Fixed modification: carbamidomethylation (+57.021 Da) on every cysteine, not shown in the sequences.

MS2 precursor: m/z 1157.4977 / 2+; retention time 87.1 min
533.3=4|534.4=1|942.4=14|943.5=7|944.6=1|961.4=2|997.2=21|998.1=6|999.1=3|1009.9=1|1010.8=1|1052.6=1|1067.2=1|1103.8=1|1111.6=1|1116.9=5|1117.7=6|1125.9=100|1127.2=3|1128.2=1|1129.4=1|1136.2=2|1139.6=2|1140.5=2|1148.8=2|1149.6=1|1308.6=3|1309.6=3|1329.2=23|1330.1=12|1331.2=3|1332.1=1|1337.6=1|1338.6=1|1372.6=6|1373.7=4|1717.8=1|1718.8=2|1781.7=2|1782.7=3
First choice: (-17.03)-QRPEVFSDNM(+15.99)FCVGDETQR
Conf.: 60%
Interpreted peaks: [(533.3, "y4"), (1372.6, "y11"), (942.4, "b8"), (1781.7, "b15"), (534.4, "y4 M+1"), (943.5, "b8 M+1"), (1373.7, "y11 M+1")]

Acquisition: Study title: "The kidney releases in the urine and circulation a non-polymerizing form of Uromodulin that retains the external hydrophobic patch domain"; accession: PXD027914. Species of origin: Homo sapiens. Experimental condition: method: Orbitrap Fusion Lumos, trypsin digest, CID. The digest was prepared with trypsin. Fragmentation used: CID. Low-resolution MS/MS; allow 0.5 m/z on fragment masses.